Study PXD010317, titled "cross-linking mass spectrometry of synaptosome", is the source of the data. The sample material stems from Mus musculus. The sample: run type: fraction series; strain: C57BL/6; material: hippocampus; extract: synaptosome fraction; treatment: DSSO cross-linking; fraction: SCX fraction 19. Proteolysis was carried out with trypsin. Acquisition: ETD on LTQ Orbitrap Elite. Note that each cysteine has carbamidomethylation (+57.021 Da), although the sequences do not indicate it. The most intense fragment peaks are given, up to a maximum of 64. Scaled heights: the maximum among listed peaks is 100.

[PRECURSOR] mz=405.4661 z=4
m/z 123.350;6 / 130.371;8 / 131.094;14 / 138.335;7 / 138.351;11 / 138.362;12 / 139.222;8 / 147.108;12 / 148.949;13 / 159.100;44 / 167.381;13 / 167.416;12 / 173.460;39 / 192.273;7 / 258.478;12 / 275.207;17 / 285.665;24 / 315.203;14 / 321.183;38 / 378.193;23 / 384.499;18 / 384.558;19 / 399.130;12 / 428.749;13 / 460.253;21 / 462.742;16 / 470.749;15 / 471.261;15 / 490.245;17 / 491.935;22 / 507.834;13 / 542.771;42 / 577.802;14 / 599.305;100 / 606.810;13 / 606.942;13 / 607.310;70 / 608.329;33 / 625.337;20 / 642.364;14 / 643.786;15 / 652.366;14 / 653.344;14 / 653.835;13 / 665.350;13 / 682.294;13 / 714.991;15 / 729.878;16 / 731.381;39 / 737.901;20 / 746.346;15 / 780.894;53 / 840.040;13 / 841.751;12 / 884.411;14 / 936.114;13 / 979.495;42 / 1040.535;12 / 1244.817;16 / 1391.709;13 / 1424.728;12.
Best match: EQPRPAGPEAAPSRR [high]
PTMs: none
Molecular formula: C67H111N25O22
Mass error: +1.1 ppm
Explained intensity: 24%
Cleavages seen: 7 of 14
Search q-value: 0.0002
Source protein: Voltage-gated potassium channel regulatory subunit KCNG3 (Kcng3, P59053)
Species: Mus musculus
Precursor neutral mass: 1617.835 Da
Order not shown by the fragments: Q2-P5, G7-E9, A11-S13
Identified fragments: 159.100: z1; 315.203: z2; 285.665: z5++; 321.183: z6++; 462.742: z9++; 491.935: z14+++; 625.337: c5; 979.495: c9; 490.245: c9++; 731.381: c14++; 642.364: z6+H